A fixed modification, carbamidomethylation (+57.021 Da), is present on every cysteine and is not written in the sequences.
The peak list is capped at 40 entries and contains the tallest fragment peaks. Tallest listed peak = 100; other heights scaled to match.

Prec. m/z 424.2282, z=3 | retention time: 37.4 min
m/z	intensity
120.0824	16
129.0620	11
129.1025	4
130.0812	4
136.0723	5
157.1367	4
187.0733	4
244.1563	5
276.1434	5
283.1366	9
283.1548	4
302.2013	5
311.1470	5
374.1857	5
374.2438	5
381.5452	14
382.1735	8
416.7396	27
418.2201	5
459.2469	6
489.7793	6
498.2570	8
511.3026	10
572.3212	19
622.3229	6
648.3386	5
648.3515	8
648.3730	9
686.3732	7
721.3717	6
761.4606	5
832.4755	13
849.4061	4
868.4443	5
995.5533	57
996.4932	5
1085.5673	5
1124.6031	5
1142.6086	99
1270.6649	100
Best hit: GAFYALHHVQK (prob. 99%)
PTMs: none
Formula: C60H87N17O14
Calculated monoisotopic mass: 1269.6618 Da
Bonds covered: 7 of 10
Protein match: ATP-binding cassette sub-family B member (D915_001064, A0A4E0RJ38)
Location: 985-995
Taxon: Fasciola hepatica
Precursor neutral mass: 1269.663 Da
Residues the ladder does not order: G1-A2, A5-L6, Q10-K11
Peak labels: 120.08 is immonium F | 129.10 is y1-H2O | 374.24 is y3 | 382.17 is internal AFY | 416.74 is y7(2+) | 418.22 is p-H2O(3+) | 459.25 is internal ALHH | 511.30 is y4 | 648.35 is y5 | 832.48 is y7 | 995.55 is y8 | 996.49 is b9 | 1142.61 is y9 | 1270.66 is p

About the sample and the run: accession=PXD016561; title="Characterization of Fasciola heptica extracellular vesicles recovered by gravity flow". The biological source of the sample is Fasciola hepatica. Recorded for this sample: material: extracellular vesicles from excretory-secretory products; time: adult stage, 5 h culture; extract: gravity flow dialysis isolation. Proteins were proteolysed with trypsin.